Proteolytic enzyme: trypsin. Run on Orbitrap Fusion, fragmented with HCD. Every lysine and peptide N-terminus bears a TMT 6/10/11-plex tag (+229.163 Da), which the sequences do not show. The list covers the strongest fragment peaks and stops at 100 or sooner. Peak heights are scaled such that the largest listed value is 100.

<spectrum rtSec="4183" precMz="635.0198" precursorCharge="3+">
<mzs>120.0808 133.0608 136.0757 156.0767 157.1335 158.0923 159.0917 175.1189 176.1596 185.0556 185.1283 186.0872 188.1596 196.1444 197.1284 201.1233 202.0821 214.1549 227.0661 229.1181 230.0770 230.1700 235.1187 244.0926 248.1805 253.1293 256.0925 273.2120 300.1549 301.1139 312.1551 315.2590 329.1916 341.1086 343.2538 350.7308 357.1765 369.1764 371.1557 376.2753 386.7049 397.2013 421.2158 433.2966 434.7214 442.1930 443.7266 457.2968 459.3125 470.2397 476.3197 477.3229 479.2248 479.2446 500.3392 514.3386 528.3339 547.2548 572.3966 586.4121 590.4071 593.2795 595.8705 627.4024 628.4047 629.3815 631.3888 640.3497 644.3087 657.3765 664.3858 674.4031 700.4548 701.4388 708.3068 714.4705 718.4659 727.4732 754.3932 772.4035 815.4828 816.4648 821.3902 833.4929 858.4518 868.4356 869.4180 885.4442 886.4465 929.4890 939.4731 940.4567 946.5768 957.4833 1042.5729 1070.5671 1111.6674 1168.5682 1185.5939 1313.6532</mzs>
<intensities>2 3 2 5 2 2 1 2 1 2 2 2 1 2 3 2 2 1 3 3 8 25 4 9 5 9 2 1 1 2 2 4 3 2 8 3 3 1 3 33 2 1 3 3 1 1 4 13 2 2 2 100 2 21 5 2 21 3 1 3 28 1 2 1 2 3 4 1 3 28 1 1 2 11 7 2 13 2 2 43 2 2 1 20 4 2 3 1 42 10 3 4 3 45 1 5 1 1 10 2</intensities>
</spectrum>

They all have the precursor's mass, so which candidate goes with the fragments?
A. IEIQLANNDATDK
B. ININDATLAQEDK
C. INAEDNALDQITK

The answer is C. Matched b and y fragment ions: 2 for A, 3 for B and 16 for C.

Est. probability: 99%
What each peak is:
477.3229	y2
957.4833	b7
772.4035	b5
886.4465	b6
376.2753	y1
590.4071	y3
657.3765	b4
230.1700	whole tag
528.3339	b3
833.4929	y5
457.2968	b2
718.4659	y4
701.4388	y4-NH3
929.4890	a7
1185.5939	b9
244.0926	internal-DQ
343.2538	b1
230.0770	internal-DN
1070.5671	b8
500.3392	a3
315.2590	a1
858.4518	a6
940.4567	b7-NH3
229.1181	internal-LD
357.1765	internal-LDQ
629.3815	a4
946.5768	y6
869.4180	b6-NH3
939.4731	b7-H2O
350.7308	y4-H2O++
459.3125	y2-H2O
1313.6532	b10
816.4648	y5-NH3
186.0872	internal-NA
157.1335	internal-AL-CO
815.4828	y5-H2O
868.4356	b6-H2O
185.1283	internal-AL
754.3932	b5-H2O
201.1233	internal-LD-CO
301.1139	internal-DNA
202.0821	internal-DN-CO
700.4548	y4-H2O
158.0923	internal-NA-CO
1168.5682	b9-NH3
1042.5729	a8
640.3497	b4-NH3
300.1549	internal-ALD
572.3966	y3-H2O